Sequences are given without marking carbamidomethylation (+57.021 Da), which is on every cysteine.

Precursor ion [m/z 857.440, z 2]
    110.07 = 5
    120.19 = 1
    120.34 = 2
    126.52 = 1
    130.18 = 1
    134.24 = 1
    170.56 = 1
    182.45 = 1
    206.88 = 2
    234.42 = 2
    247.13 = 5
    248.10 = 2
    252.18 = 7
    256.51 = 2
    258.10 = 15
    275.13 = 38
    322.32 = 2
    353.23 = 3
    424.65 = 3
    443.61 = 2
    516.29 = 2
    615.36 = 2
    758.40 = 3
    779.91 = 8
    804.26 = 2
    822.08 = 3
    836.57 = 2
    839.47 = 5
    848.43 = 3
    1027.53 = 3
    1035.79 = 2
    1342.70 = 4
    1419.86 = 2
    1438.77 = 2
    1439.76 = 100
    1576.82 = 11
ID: HHPTTLAVGICSPASR[+10.0083] 90%
Monoisotopic mass: 1712.8656 Da
Matched intensity: 72%
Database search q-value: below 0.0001
Marked peaks: 110.07 is imm(H), 247.13 is a2, 275.13 is b2, 758.40 is b7, 779.91 is y15-H2O^2, 848.43 is prec-H2O^2, 1027.53 is y10, 1342.70 is y13, 1439.76 is y14, 1576.82 is y15

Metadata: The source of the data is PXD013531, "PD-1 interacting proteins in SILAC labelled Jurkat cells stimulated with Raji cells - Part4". The origin of the sample is Homo sapiens. Sample conditions: strain: Jurkat T cells with heavy-labelled Raji B cells; material: PD-1-OST affinity-purified complexes from cell lysate; extract: Strep-Tactin affinity purification. Proteolysis: trypsin. For these measurements the instrument was Orbitrap Fusion Lumos. Fragment peaks have been charge-reduced to 1+ wherever their charge could be determined.